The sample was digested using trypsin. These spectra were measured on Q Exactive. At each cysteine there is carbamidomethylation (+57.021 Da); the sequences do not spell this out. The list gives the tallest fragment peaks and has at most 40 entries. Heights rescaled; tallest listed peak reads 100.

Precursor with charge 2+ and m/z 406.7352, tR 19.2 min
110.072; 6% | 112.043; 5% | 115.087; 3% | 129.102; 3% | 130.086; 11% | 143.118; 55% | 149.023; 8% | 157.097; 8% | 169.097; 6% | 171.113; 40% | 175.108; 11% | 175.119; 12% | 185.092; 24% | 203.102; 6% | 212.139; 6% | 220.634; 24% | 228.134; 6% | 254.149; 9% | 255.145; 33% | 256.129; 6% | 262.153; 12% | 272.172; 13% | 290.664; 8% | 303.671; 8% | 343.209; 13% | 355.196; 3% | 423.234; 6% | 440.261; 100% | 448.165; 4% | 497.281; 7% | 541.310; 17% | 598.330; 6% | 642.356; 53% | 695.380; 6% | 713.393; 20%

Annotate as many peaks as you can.
175.12 y1 +R
272.17 y2 +P
343.21 y3 +A
440.26 y4 +P
220.63 y4++
541.31 y5 +T
642.36 y6 +T
713.39 y7 +A
171.11 b2 +VA
255.15 y2-NH3
423.23 y4-NH3
262.15 y5-H2O++
695.38 y7-H2O
254.15 b3-H2O
355.20 b4-H2O
143.12 a2
169.10 internal-PA
175.11 internal-TT-CO
185.09 internal-TT-H2O
203.10 internal-TT

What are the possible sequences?
VATTPAPR
Probability: 0.99
Lower-ranked matches: -

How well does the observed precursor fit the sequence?
The error is +0.8 ppm, given a calculated m/z of 406.7349.

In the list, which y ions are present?
y1, y2, y3, y4, y5, y6 and y7.